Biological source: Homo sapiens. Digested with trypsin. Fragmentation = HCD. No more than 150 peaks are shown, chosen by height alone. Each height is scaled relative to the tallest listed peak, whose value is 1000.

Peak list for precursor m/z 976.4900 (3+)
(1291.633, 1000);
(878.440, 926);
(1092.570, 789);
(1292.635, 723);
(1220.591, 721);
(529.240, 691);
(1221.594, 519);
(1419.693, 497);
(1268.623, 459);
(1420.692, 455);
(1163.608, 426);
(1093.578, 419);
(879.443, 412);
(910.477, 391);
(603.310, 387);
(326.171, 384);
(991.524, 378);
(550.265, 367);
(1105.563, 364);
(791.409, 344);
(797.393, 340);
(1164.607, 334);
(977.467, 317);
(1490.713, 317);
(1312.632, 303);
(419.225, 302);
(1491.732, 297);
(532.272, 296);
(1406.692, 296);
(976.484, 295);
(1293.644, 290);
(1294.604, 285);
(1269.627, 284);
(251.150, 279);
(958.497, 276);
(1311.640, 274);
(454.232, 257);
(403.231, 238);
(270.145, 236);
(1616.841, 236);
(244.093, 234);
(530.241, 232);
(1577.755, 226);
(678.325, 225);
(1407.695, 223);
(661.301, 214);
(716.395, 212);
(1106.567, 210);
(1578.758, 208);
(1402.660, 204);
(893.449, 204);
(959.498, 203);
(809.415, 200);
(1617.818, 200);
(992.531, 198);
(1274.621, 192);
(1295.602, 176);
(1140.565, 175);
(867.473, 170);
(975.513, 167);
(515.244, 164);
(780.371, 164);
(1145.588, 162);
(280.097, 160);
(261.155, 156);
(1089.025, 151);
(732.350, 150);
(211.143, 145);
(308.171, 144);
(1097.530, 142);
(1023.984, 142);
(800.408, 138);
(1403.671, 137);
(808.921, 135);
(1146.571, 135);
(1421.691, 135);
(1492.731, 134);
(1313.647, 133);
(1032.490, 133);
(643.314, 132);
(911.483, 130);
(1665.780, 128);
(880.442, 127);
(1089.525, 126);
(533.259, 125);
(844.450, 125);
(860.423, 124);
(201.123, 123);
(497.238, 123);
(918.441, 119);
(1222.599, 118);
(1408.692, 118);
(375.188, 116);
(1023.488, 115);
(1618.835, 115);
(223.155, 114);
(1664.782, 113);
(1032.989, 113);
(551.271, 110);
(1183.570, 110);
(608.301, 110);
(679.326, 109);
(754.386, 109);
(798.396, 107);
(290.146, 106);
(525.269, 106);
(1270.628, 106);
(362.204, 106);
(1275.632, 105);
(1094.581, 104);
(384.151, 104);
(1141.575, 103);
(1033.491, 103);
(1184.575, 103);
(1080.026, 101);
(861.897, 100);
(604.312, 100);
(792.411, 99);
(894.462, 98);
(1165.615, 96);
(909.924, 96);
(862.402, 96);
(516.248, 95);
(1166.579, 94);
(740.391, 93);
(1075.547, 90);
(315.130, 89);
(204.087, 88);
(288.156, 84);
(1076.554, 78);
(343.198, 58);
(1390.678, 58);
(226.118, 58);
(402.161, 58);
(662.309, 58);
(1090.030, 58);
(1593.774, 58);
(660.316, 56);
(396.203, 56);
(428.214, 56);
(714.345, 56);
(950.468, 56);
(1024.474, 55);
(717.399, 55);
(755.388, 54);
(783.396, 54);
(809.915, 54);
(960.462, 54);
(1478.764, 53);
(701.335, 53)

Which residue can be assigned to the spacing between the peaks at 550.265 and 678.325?
Taking the difference yields 128.060, in agreement with glutamine (Q), residue mass 128.059.

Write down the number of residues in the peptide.
It has 26 residues.

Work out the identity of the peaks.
{"261.155": "y2", "362.204": "y3", "419.225": "y4", "550.265": "y5", "678.325": "y6", "791.409": "y7", "396.203": "y7++", "878.440": "y8", "991.524": "y9", "1092.570": "y10", "1163.608": "y11", "1406.692": "y13", "1616.841": "y15", "808.921": "y15++", "251.150": "b2", "529.240": "b4", "797.393": "b6", "910.477": "b7", "1183.570": "b10", "1311.640": "b11", "918.441": "b16++", "660.316": "y6-H2O", "661.301": "y6-NH3", "860.423": "y8-H2O", "1075.547": "y10-NH3", "1145.588": "y11-H2O", "1146.571": "y11-NH3", "800.408": "y15-NH3++", "780.371": "b6-NH3", "893.449": "b7-NH3", "950.468": "b8-NH3", "1294.604": "b11-NH3", "1390.678": "b12-H2O", "960.462": "b17-NH3++", "223.155": "a2", "976.484": "prec+++", "201.123": "int. IS", "211.143": "int. PL", "226.118": "int. QP", "244.093": "int. DQ", "315.130": "int. DQA", "326.171": "int. PLD", "402.161": "int. GTDQ", "428.214": "int. LDQA", "454.232": "int. DQPL", "525.269": "int. PLDQA", "530.241": "b4 isotope", "551.271": "y5 isotope", "662.309": "y6-NH3 isotope", "679.326": "y6 isotope", "792.411": "y7 isotope", "798.396": "b6 isotope", "879.443": "y8 isotope", "880.442": "y8 2nd isotope", "911.483": "b7 isotope", "992.531": "y9 isotope", "1076.554": "y10-NH3 isotope", "1093.578": "y10 isotope", "1094.581": "y10 2nd isotope", "1164.607": "y11 isotope", "1165.615": "y11 2nd isotope", "1184.575": "b10 isotope", "1295.602": "b11-NH3 isotope", "1312.632": "b11 isotope", "1407.695": "y13 isotope", "1408.692": "y13 2nd isotope"}

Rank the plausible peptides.
HLYDPK(carb)LGTDQPLDQATISLQMGTNK - secure, 99%

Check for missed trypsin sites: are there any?
No.

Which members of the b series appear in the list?
b2, b4, b6, b7, b10, b11 and b16.

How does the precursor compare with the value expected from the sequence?
Theoretical m/z 976.4904; mass error -0.4 ppm.

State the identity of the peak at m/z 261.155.
m/z 261.155 = y2; the last 2 residues (NK), charge 1+.